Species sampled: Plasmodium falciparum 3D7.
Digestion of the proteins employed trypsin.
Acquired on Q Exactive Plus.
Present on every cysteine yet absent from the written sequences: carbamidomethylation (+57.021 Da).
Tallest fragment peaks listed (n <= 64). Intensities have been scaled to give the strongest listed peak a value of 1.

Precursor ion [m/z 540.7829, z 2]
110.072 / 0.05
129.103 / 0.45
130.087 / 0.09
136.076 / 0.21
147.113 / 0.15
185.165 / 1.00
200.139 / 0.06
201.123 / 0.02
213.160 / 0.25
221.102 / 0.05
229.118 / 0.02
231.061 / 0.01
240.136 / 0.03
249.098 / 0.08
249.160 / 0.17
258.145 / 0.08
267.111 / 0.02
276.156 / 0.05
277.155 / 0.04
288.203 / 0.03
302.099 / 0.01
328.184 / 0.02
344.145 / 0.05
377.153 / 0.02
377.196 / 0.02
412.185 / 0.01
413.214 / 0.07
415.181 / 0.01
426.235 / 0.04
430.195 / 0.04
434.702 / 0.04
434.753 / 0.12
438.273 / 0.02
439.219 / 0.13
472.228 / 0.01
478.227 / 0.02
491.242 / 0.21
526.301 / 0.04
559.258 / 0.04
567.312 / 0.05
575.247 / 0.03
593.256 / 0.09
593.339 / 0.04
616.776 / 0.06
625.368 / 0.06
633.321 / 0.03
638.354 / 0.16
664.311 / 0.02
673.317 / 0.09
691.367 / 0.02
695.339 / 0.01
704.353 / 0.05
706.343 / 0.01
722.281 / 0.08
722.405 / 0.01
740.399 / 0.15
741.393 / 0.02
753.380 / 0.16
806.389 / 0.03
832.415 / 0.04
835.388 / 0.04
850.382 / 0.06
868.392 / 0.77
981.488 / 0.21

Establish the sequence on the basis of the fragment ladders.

With m/z 540.7829 and charge 2+, the precursor has a neutral mass of 1079.551 Da.

The y series goes from the C-terminus, and its starting value is water plus a proton (19.018):
y1 147.113: +128.095 = K
y2 276.156: +129.043 = E
y3 439.219: +163.063 = Y
y4 567.312: +128.093 = K
y5 638.354: +71.042 = A
y6 753.380: +115.026 = D
y7 868.392: +115.012 = D
y8 981.488: +113.096 = L/I
MH+ exceeds the last y ion by 99.07, corresponding to V

b ladder (N-terminus first), start = proton (1.007):
b2 213.160: +212.153 = possibly L/I + V
b3 328.184: +115.024 = D

Peptide match VLDDAKYEK; calc. mass 1079.550 Da. Telling L from I takes more than these masses.

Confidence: 99%
Fragment matches: y1-H2O at 129.103 | y1-NH3 at 130.087 | immonium Y at 136.076 | y1 at 147.113 | a2 at 185.165 | AK internal at 200.139 | LD-CO internal at 201.123 | b2 at 213.160 | LD internal at 229.118 | DD internal at 231.061 | y2-H2O at 258.145 | y2 at 276.156 | DDA internal at 302.099 | b3 at 328.184 | LDD internal at 344.145 | y6++ at 377.196 | LDDA internal at 415.181 | DDAK internal at 430.195 | y7++ at 434.702 | y3 at 439.219 | DAKY internal at 478.227 | y8++ at 491.242 | y4 at 567.312 | y5 at 638.354 | y6 at 753.380 | y7-H2O at 850.382 | y7 at 868.392 | y8 at 981.488